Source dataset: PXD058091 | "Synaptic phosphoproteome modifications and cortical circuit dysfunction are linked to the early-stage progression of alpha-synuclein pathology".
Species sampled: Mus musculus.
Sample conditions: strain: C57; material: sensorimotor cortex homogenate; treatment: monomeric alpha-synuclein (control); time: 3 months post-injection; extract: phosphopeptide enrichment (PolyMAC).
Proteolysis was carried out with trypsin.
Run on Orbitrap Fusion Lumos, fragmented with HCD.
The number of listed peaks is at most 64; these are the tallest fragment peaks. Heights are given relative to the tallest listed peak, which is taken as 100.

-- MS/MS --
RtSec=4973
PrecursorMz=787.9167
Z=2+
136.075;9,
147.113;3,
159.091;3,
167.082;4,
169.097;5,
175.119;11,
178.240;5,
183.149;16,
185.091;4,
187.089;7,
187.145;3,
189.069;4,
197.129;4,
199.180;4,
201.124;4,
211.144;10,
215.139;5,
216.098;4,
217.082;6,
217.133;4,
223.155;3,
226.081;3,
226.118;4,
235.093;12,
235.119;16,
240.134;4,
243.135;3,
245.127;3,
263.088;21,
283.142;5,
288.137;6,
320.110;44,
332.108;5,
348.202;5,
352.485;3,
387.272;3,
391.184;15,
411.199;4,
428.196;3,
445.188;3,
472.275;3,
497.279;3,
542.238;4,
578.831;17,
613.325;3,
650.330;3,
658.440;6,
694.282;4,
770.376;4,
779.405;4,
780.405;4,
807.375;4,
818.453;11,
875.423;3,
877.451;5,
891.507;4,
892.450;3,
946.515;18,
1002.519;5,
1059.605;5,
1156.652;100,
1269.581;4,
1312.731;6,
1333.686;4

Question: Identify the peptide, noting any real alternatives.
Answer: MMGVPLQC[+57.0215]SALLVR, very strong, 99%

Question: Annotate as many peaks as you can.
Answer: {"y1": 175.119, "y3": 387.272, "y7": 818.453, "y8": 946.515, "y9": 1059.605, "y10": 1156.652, "y10(2+)": 578.831, "y12": 1312.731, "b2": 263.088, "b3": 320.110, "a2": 235.093, "precursor-NH3(2+)": 779.405, "int(PL-CO)": 183.149, "int(MG)": 189.069, "int(VP)": 197.129, "int(PL)": 211.144, "int(MGV)": 288.137}

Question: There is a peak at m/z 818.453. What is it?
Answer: That's y7 at m/z 818.453, in other words the last 7 residues (CSALLVR), charge 1+.

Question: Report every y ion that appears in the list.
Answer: y1, y3, y7, y8, y9, y10 and y12.

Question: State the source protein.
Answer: Glutamate decarboxylase 2 (Gad2, P48320), residues 397 to 410.